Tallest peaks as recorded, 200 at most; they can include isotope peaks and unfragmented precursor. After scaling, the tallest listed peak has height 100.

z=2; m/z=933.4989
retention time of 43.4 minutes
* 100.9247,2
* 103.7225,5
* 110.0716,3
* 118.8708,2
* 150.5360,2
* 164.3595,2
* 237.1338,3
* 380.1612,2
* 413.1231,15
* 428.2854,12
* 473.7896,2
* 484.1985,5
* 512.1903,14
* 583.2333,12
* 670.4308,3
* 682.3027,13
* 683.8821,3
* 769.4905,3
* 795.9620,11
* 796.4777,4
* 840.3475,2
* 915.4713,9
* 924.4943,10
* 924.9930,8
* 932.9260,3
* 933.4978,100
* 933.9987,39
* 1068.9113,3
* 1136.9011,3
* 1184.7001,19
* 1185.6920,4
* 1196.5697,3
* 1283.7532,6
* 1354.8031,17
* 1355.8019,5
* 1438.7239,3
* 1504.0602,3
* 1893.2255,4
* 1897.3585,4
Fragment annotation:
933.4978,precursor^2
933.9987,precursor^2 isotope
1184.7001,y12
1354.8031,y14
413.1231,b3
512.1903,b4
682.3027,b6
583.2333,b5
428.2854,y4
795.9620,y16^2
924.4943,precursor-18^2
924.9930,precursor-18^2 isotope
1283.7532,y13
1355.8019,y14 isotope
484.1985,a4
110.0716,imm H
769.4905,y7
1196.5697,b12
670.4308,y6
1438.7239,b14
237.1338,int HV
What it could be:
1. C[+57.0215]DHVAVGTGTVVNKPAIK (prob. 90%)
Modifications: carbamidomethylation on C1
Precursor error: +0.2 ppm
Matched intensity: 84%
Bonds covered: 8 of 17
Observed mass: 1864.983 Da
Residues the ladder does not order: C1-D2, G7-V11, N13-K14, P15-K18

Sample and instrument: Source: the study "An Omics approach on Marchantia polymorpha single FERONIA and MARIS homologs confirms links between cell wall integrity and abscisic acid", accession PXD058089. Source species: Marchantia polymorpha. The study compares Marchantia polymorpha knock-down mutants of the FERONIA homolog (Mpfer-1) and the MARIS homolog (Mpmri-1) with wild-type Tak-1 and Tak-2 by transcriptomics and proteomics. It asks how these cell wall integrity components regulate defense and abscisic acid responses. Sample details: run type: fraction series; material: thallus with rhizoids; pooled conditions: Tak-1, Tak-2, Mpfer-1, Mpmri-1; extract: strong cation exchange fractionation; fraction: SCX fraction 8. Protein cleavage by trypsin. Precursors were fragmented using HCD; instrument: Q Exactive Plus.